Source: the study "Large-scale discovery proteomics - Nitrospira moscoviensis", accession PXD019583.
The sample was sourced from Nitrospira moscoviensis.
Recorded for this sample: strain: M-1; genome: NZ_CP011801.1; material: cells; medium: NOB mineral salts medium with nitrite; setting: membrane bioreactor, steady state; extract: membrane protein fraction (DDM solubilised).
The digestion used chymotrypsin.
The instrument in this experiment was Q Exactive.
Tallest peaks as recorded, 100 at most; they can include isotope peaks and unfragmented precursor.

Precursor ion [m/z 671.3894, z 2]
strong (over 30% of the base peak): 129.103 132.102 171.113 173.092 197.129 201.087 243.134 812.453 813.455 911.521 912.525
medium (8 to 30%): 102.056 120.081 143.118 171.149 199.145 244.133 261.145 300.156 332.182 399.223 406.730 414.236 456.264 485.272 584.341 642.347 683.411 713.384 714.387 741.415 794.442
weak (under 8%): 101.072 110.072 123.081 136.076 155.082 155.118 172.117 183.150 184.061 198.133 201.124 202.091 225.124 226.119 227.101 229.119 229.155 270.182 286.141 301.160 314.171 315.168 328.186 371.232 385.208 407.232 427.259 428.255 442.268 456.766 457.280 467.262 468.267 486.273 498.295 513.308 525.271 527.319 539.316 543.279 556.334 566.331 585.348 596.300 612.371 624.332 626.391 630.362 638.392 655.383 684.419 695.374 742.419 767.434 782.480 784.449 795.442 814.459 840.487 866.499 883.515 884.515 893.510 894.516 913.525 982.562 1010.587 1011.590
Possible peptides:
* GIDKAVEVVVAEL (secure, 99%)
Calculated mass: 1340.7551 Da
Bonds covered: 11 of 12
From protein: Chaperonin GroEL (groEL, A0A0K2G9S5)
Protein positions: 118-130
Protein's organism: Nitrospira moscoviensis
Termini: one end was not made by the enzyme
Order not fixed by the main ion series: G1-I2
Fragment assignments: [(102.056, "imm E"), (132.102, "y1"), (143.118, "a2"), (171.113, "b2"), (171.149, "int. VV-CO"), (172.117, "b2 iso1"), (173.092, "int. AE-CO"), (199.145, "int. VV"), (201.087, "int. AE"), (201.124, "int. ID-CO"), (202.091, "int. AE iso1"), (229.119, "int. ID"), (243.134, "y2-H2O"), (261.145, "y2"), (270.182, "int. VVA"), (286.141, "b3"), (300.156, "int. AVE"), (301.160, "int. AVE iso1"), (314.171, "y3-H2O"), (315.168, "int. DKA"), (328.186, "int. VEV"), (332.182, "y3"), (399.223, "int. AVEV"), (406.730, "b8++"), (407.232, "b8++ iso1"), (414.236, "b4"), (427.259, "int. VEVV"), (456.264, "b9++"), (456.766, "b9++ iso1"), (457.280, "a5"), (467.262, "b5-H2O"), (468.267, "b5-H2O iso1"), (485.272, "b5"), (486.273, "b5 iso1"), (566.331, "b6-H2O"), (584.341, "b6"), (585.348, "b6 iso1"), (695.374, "b7-H2O"), (713.384, "b7"), (714.387, "b7 iso1"), (794.442, "b8-H2O"), (795.442, "b8-H2O iso1"), (812.453, "b8"), (813.455, "b8 iso1"), (814.459, "b8 iso2"), (893.510, "b9-H2O"), (894.516, "b9-H2O iso1"), (911.521, "b9"), (912.525, "b9 iso1"), (913.525, "b9 iso2"), (1010.587, "b10"), (1011.590, "b10 iso1")]